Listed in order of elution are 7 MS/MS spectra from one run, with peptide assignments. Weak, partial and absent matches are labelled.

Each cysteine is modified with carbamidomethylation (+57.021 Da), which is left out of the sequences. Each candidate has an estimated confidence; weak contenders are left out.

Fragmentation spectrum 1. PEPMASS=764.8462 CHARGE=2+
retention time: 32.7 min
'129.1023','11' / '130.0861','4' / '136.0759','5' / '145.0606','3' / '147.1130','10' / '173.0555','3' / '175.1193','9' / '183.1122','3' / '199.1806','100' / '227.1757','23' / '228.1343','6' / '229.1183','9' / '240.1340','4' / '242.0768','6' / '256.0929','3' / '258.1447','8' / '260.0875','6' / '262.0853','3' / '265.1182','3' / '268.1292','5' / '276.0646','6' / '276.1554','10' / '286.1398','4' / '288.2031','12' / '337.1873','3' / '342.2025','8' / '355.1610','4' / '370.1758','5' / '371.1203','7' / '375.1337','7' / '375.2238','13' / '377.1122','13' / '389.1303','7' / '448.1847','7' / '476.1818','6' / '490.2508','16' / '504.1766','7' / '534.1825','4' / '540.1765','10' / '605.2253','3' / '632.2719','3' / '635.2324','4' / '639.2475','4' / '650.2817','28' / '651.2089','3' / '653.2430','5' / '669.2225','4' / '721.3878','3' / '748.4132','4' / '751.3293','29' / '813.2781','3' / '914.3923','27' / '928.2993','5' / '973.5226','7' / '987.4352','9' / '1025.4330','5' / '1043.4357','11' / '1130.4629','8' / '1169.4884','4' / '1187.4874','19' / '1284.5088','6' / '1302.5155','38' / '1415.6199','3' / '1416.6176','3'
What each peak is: 147.1130 y1 +K, 276.1554 y2 +E, 375.2238 y3 +V, 490.2508 y4 +D, 650.2817 y5 +C, 751.3293 y6 +T, 914.3923 y7 +Y, 1043.4357 y8 +E, 1130.4629 y9 +S, 1187.4874 y10 +G, 1302.5155 y11 +D, 227.1757 b2 +LL, 342.2025 b3 +D, 129.1023 y1-H2O, 130.0861 y1-NH3, 258.1447 y2-H2O, 632.2719 y5-H2O, 1025.4330 y8-H2O, 1169.4884 y10-H2O, 1284.5088 y11-H2O, 199.1806 a2, 145.0606 int GS, 173.0555 int DG, 229.1183 int LD, 242.0768 int DGS-H2O, 260.0875 int DGS, 262.0853 int TC, 265.1182 int YT, 276.0646 int CD, 286.1398 int LDG, 375.1337 int CDV, 377.1122 int TCD, 389.1303 int DGSE, 476.1818 int TCDV, 504.1766 int CDVE, 540.1765 int YTCD, 136.0759 Y immonium
Peptide: LLDGSEYTCDVEK, 99%
Calculated monoisotopic mass: 1527.6763 Da | Matched intensity: 78%

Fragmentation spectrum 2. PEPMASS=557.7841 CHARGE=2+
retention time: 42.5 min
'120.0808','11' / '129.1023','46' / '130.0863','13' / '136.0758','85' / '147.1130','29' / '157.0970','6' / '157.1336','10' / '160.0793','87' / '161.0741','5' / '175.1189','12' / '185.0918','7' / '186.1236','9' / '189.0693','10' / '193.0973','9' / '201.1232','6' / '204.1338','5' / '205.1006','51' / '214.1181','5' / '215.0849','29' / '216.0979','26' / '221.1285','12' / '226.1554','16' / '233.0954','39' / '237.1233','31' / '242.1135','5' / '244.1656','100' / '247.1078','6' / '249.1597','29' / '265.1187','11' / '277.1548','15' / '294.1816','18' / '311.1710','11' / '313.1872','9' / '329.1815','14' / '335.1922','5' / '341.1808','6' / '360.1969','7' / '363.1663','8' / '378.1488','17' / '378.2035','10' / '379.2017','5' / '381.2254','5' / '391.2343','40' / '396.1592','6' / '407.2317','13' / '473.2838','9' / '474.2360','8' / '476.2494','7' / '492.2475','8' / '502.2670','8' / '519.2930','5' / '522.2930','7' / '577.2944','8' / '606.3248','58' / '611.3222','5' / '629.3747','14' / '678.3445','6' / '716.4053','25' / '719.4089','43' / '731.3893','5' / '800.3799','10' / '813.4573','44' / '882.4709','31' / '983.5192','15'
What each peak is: 147.1130 y1 +K, 244.1656 y2 +P, 391.2343 y3 +F, 519.2930 y4 +Q, 606.3248 y5 +S, 719.4089 y6 +L, 882.4709 y7 +Y, 983.5192 y8 +T, 233.0954 b2 +MT, 396.1592 b3 +Y, 129.1023 y1-H2O, 130.0863 y1-NH3, 226.1554 y2-H2O, 502.2670 y4-NH3, 215.0849 b2-H2O, 378.1488 b3-H2O, 205.1006 a2, 201.1232 int LS, 216.0979 int SQ, 237.1233 int TY-CO, 247.1078 int TY-H2O, 249.1597 int YL-CO, 265.1187 int TY, 277.1548 int YL, 311.1710 int LSQ-H2O, 329.1815 int LSQ, 363.1663 int SQF, 378.2035 int TYL, 476.2494 int LSQF, 492.2475 int YLSQ, 120.0808 F immonium, 136.0758 Y immonium
Peptide: MTYLSQFPK, 99%
Calculated monoisotopic mass: 1113.5529 Da | Matched intensity: 68%

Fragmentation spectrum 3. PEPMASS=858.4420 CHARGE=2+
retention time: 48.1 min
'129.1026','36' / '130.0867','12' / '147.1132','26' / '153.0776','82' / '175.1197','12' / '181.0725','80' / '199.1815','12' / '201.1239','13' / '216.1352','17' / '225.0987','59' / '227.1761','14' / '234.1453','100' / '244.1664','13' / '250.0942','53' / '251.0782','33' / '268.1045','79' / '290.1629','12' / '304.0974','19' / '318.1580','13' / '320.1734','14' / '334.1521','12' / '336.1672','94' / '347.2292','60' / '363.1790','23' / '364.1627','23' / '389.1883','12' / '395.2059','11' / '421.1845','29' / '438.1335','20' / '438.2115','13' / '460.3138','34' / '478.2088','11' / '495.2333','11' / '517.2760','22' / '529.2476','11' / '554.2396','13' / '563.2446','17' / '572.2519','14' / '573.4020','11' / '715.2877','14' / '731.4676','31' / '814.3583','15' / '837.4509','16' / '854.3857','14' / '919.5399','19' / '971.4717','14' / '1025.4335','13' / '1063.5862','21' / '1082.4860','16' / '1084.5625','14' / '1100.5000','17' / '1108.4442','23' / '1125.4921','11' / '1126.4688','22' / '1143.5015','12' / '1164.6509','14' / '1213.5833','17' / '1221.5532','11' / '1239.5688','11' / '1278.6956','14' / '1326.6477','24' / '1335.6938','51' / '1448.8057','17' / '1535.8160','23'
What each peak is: 147.1132 y1 +K, 234.1453 y2 +S, 347.2292 y3 +L, 460.3138 y4 +L, 573.4020 y5 +L, 731.4676 y7 +GT, 919.5399 y9 +GM, 1063.5862 y11 +GS, 1164.6509 y12 +T, 1278.6956 y14 +GG, 1335.6938 y15 +G, 1448.8057 y16 +L, 1535.8160 y17 +S, 181.0725 b1 +(+43.01)-H, 268.1045 b2 +S, 438.2115 b4 +LG, 495.2333 b5 +G, 854.3857 b10, 1143.5015 b13 +MGT, 572.2519 b13++, 129.1026 y1-H2O, 130.0867 y1-NH3, 216.1352 y2-H2O, 250.0942 b2-H2O, 363.1790 b3-H2O, 1125.4921 b13-H2O, 563.2446 b13-H2O++, 153.0776 a1, 199.1815 int LL-CO, 201.1239 int SL, 227.1761 int LL
Peptide: (+43.01)-HSLGGGTGSGMGTLLLSK, 50%; else (+43.01)-HSLGGGTGSGMGTLLISK, 50%
Mass alone cannot separate the I and L versions.

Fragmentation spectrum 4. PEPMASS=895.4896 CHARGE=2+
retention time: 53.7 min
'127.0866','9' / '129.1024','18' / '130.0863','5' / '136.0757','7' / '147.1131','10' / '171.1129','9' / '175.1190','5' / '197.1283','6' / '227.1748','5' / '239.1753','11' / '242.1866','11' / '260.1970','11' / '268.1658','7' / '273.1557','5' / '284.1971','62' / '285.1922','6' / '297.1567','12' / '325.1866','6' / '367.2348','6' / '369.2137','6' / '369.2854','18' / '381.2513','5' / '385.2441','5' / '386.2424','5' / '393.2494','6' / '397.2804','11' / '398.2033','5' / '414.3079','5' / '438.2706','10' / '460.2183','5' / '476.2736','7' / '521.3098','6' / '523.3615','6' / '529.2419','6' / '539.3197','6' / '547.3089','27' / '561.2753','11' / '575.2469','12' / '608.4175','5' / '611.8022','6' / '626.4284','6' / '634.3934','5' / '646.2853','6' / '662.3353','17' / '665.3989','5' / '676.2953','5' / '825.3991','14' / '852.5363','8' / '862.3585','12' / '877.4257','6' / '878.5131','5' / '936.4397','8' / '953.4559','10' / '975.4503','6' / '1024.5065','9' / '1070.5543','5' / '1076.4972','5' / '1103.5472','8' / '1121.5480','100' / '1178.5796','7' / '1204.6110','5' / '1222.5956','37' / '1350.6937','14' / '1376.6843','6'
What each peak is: 147.1131 y1 +K, 260.1970 y2 +L, 476.2736 y4 +SE, 547.3089 y5 +A, 662.3353 y6 +D, 825.3991 y7 +Y, 953.4559 y8 +Q, 1121.5480 y10 +PA, 561.2753 y10++, 1222.5956 y11 +T, 611.8022 y11++, 171.1129 b2 +LG, 284.1971 b3 +L, 397.2804 b4 +L, 129.1024 y1-H2O, 130.0863 y1-NH3, 242.1866 y2-H2O, 936.4397 y8-NH3, 1103.5472 y10-H2O, 369.2854 a4, 227.1748 int LL, 273.1557 int K(+43.01)T, 285.1922 int LK(+43.01), 297.1567 int PAQ, 386.2424 int LK(+43.01)T, 398.2033 int TPAQ, 460.2183 int PAQY, 575.2469 int PAQYD, 646.2853 int PAQYDA, 136.0757 Y immonium
Peptide: LGLLK(+43.01)TPAQYDASELK, 65%; else (+43.01)-LGLLKTPAQYDASELK, 35%
Same sequence; the site is what is uncertain.

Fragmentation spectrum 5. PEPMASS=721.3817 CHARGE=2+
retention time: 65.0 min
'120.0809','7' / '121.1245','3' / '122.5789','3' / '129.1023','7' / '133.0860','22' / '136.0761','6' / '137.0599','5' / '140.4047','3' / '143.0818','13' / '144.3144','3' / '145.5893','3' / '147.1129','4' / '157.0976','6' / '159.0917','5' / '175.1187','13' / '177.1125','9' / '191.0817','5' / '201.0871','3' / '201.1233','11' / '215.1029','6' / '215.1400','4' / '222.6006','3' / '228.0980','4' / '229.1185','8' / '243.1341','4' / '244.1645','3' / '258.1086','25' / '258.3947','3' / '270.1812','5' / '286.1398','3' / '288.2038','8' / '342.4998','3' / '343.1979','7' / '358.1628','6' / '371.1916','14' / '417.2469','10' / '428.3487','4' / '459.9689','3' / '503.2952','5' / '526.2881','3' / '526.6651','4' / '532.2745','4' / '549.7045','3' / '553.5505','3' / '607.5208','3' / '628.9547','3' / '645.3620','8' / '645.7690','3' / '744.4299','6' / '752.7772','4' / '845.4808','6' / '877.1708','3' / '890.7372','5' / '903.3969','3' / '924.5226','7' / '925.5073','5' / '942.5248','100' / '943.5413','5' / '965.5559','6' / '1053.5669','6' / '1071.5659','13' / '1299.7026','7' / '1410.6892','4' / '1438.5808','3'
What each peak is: 175.1187 y1 +R, 288.2038 y2 +I, 417.2469 y3 +E, 532.2745 y4 +D, 645.3620 y5 +I, 744.4299 y6 +V, 845.4808 y7 +T, 942.5248 y8 +P, 1071.5659 y9 +E, 1299.7026 y11 +DL, 143.0818 b1 +(+43.01)-V, 258.1086 b2 +D, 371.1916 b3 +L, 924.5226 y8-H2O, 925.5073 y8-NH3, 1053.5669 y9-H2O, 343.1979 a3, 201.1233 int TV, 215.1400 int LE-CO, 229.1185 int DL, 243.1341 int LE, 358.1628 int DLE, 526.2881 int PTVID
Peptide: (+43.01)-VDLEPTVIDEIR, 99%
Calculated monoisotopic mass: 1440.7460 Da | Matched intensity: 60%

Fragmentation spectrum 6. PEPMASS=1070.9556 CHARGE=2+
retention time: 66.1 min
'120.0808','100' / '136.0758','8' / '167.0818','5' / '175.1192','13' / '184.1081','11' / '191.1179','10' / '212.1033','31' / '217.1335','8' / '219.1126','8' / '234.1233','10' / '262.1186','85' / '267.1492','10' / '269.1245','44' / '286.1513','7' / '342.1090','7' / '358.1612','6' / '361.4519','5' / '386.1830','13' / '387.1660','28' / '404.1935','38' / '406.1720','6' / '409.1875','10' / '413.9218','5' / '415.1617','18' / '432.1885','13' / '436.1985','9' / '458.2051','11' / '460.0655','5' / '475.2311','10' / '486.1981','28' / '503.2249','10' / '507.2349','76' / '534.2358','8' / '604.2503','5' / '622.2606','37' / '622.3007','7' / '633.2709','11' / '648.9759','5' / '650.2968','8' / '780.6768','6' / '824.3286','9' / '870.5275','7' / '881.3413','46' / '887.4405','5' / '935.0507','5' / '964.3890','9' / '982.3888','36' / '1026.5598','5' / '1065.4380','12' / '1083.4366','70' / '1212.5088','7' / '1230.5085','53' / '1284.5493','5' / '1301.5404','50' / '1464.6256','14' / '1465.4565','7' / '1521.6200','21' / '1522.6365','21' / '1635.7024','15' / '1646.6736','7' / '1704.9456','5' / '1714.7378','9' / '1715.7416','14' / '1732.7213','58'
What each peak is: 175.1192 y1 +R, 436.1985 y3 +TC, 507.2349 y4 +A, 622.2606 y5 +D, 824.3286 y7 +SD, 881.3413 y8 +G, 982.3888 y9 +T, 1083.4366 y10 +T, 1230.5085 y11 +F, 1301.5404 y12 +A, 1521.6200 y14 +GY, 1732.7213 y16 +PN, 262.1186 b2 +(+43.01)-AF, 409.1875 b3 +F, 604.2503 y5-H2O, 964.3890 y9-H2O, 1065.4380 y10-H2O, 1212.5088 y11-H2O, 234.1233 a2, 184.1081 int PN-CO, 191.1179 int AF-CO, 212.1033 int PN, 219.1126 int AF, 269.1245 int PNG, 406.1720 int NGYA, 432.1885 int PNGY, 503.2249 int PNGYA, 650.2968 int PNGYAF, 120.0808 F immonium, 136.0758 Y immonium, 1522.6365 y14 iso1
Peptide: (+43.01)-AFFPNGYAFTTGSDDATCR, 99%
Calculated monoisotopic mass: 2139.8956 Da | Matched intensity: 72%

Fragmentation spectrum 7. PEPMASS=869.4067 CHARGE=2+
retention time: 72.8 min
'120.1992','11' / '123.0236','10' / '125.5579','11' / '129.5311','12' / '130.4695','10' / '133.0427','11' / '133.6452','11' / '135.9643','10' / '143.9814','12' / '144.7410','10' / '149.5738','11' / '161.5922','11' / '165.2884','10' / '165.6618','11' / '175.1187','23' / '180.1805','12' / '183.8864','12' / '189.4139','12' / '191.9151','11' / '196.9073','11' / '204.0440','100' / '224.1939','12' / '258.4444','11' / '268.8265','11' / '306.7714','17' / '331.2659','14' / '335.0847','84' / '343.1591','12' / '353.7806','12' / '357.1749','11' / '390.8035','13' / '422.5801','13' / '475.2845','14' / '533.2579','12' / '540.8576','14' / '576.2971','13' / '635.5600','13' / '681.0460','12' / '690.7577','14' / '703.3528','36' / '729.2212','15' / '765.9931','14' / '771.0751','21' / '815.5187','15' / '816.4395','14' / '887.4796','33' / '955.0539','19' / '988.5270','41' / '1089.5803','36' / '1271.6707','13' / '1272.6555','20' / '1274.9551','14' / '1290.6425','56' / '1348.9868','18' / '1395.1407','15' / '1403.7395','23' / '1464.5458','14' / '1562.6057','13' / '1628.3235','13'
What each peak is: 175.1187 y1 +R, 703.3528 y6, 816.4395 y7 +I, 887.4796 y8 +A, 988.5270 y9 +T, 1089.5803 y10 +T, 1290.6425 y12 +SN, 1403.7395 y13 +L, 204.0440 b1 +(+43.01)-C, 335.0847 b2 +M, 1272.6555 y12-H2O, 133.0427 C(cam) immonium
Peptide: (+43.01)-CMLSNTTAIAEAWAR, 99%
Calculated monoisotopic mass: 1736.7974 Da | Matched intensity: 44%

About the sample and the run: The biological source of the sample is Homo sapiens. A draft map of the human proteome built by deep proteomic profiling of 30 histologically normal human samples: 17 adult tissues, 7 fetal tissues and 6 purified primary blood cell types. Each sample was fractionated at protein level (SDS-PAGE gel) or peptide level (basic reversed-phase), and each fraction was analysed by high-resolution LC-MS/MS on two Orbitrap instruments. Recorded for this sample: clinical group: histologically normal; time: adult; material: monocytes; extract: basic reversed-phase peptide fractionation; method: basic reversed-phase fractionation, LTQ Orbitrap Elite; fraction: 21. Dissociation method: HCD.